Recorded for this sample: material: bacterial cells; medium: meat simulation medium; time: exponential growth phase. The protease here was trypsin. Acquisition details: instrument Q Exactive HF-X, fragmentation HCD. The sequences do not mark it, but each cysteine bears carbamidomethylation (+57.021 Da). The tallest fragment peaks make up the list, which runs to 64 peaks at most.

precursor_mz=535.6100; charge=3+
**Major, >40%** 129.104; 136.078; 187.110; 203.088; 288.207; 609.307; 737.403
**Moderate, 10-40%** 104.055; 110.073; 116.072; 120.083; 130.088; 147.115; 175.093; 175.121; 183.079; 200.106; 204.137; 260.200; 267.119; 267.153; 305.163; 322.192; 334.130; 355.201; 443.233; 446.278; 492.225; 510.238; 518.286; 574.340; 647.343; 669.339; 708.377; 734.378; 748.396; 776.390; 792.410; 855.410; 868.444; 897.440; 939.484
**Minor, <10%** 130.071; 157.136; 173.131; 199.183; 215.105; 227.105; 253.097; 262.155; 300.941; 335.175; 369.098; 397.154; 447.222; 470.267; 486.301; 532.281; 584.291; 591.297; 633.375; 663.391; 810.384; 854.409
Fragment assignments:
* 110.073 = imm(H)
* 129.104 = y1-H2O
* 130.088 = y1-NH3
* 136.078 = imm(Y)
* 147.115 = y1
* 187.110 = y2-NH3
* 204.137 = y2
* 397.154 = b4
* 447.222 = y4
* 492.225 = b5-H2O
* 510.238 = b5
* 591.297 = b6-H2O
* 609.307 = b6
* 647.343 = y6
* 708.377 = b7
* 734.378 = y7
* 897.440 = y8
First choice: GHDSIVVYSISNEGK - high, 99%
Molecular formula: C69H109N19O25
Calculated mass: 1603.7842 Da
Share of listed intensity explained: 38%
Cleavages seen: 9 of 14
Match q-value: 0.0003
Source protein: Lactonase family protein (RAK27_01420, A0AAW9JP01)